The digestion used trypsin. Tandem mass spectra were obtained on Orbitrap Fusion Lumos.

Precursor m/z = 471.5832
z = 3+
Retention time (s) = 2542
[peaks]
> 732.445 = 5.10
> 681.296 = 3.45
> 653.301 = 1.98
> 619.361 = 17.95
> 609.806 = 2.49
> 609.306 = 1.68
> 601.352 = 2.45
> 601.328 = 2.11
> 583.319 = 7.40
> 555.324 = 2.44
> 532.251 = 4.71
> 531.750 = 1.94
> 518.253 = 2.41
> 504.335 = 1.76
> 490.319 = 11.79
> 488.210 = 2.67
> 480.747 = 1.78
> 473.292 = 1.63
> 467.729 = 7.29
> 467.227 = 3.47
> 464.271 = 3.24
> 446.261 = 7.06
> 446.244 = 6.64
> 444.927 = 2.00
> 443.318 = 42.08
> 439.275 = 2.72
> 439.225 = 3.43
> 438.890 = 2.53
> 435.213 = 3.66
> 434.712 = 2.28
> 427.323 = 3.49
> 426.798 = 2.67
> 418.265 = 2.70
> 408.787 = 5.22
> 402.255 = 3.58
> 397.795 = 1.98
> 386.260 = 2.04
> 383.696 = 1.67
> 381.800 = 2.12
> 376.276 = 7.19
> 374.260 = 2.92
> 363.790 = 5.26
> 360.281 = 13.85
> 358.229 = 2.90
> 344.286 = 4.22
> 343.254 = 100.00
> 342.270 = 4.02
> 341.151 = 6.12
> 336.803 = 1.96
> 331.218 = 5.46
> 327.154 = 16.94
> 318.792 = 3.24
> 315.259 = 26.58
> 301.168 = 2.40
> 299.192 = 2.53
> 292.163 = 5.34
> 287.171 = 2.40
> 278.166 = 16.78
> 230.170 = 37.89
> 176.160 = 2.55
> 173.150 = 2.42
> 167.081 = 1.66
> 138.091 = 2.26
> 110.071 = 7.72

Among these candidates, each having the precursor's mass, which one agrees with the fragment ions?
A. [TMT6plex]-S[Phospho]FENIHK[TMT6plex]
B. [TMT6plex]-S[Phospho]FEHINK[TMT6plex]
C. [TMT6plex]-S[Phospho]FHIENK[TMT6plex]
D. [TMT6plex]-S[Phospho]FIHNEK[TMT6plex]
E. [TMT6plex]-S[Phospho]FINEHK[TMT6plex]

[TMT6plex]-S[Phospho]FHIENK[TMT6plex], labeled C. For the b and y ions, the match counts are 1 for A, 2 for B, 6 for C, 2 for D and 1 for E.

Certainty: secure, 99%
Peak annotations: 110.071 [imm H], 230.170 [tag ion], 292.163 [b3-H3PO4^2+], 341.151 [b3^2+], 376.276 [y1], 446.261 [b2-H3PO4], 473.292 [y2-NH3], 490.319 [y2], 583.319 [b3-H3PO4], 601.352 [y3-H2O], 619.361 [y3], 653.301 [a3], 681.296 [b3], 732.445 [y4]